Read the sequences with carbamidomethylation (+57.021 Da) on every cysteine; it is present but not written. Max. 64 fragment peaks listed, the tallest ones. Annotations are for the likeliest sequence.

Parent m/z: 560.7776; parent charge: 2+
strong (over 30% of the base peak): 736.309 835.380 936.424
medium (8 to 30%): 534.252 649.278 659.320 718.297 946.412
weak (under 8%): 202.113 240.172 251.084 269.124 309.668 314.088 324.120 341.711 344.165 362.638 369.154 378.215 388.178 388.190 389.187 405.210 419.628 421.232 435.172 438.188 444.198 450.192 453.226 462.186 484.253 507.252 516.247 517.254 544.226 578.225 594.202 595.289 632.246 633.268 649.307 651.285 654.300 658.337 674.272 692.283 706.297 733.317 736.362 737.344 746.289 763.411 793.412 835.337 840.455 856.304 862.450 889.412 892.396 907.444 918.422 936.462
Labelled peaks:
mz,ion
405.210,y3 +TER
534.252,y4 +E
649.278,y5 +D
736.309,y6 +S
835.380,y7 +V
936.424,y8 +T
388.178,y3-17
516.247,y4-18
632.246,y5-17
718.297,y6-18
918.422,y8-18
Peptide: ALTVSDETER (prob. 0.99)
Mods: none; Formula: C45H77N13O20; Precursor error: -0.1 ppm; Matched intensity: 62%; Backbone bonds with an ion: 6 of 9; Precursor neutral mass: 1119.541 Da; Order not fixed by the main ion series: A1-L2, T8-R10

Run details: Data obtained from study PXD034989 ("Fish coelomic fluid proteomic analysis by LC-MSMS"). Proteolysis: trypsin. Instrument | timsTOF Pro.